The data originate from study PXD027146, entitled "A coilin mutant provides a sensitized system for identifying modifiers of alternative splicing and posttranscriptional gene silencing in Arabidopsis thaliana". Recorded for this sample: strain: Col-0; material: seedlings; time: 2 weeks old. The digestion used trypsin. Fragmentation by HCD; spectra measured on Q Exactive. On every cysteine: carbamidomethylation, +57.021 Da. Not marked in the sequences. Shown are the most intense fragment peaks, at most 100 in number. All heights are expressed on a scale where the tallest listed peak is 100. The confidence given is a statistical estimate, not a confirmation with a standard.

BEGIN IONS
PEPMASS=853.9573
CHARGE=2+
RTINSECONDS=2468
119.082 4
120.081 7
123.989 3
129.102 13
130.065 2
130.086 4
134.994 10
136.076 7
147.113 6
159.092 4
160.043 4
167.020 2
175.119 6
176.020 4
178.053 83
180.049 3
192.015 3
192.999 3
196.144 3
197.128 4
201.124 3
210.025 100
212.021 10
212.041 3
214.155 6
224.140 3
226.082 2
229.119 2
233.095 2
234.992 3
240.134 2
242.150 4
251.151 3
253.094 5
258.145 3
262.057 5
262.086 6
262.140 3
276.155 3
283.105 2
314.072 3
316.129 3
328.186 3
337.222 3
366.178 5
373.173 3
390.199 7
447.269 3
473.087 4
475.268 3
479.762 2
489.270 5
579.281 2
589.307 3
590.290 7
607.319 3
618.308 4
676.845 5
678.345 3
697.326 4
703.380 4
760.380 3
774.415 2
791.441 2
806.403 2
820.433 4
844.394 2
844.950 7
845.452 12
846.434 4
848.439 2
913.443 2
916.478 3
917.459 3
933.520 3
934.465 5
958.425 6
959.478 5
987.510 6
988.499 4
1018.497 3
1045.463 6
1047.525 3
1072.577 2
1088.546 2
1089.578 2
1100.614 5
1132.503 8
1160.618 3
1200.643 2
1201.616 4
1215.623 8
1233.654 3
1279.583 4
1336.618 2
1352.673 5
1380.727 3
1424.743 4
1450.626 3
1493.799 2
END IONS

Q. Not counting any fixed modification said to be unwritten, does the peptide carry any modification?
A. No, none to report.

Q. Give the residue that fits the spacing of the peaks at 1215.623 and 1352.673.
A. Delta = 137.050; match: histidine (H) (residue mass 137.059).

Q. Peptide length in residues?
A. Residues: 15.

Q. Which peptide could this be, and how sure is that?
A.
#1 QILHDIANALEVNEK [0.99]

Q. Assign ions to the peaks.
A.
| m/z | ion |
|---|---|
| 129.102 | y1-H2O |
| 130.086 | y1-NH3 |
| 147.113 | y1 |
| 214.155 | a2 |
| 224.140 | b2-H2O |
| 242.150 | b2 |
| 258.145 | y2-H2O |
| 276.155 | y2 |
| 337.222 | b3-H2O |
| 366.178 | int LHD |
| 373.173 | y3-NH3 |
| 390.199 | y3 |
| 475.268 | b4-NH3 |
| 479.762 | b9-H2O^2 |
| 489.270 | y4 |
| 589.307 | b5-H2O |
| 590.290 | b5-NH3 |
| 607.319 | b5 |
| 618.308 | y5 |
| 676.845 | y12^2 |
| 703.380 | b6-NH3 |
| 774.415 | b7-NH3 |
| 791.441 | b7 |
| 844.950 | p-H2O^2 |
| 845.452 | p-NH3^2 |
| 916.478 | y8 |
| 987.510 | y9 |
| 1072.577 | b10-NH3 |
| 1200.643 | b11-H2O |
| 1201.616 | b11-NH3 |
| 1215.623 | y11 |
| 1352.673 | y12 |

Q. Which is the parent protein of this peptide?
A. Delta-1-pyrroline-5-carboxylate synthase B (P5CSB, P54888), residues 319 to 333; the same sequence is also encoded elsewhere (other genes: 2).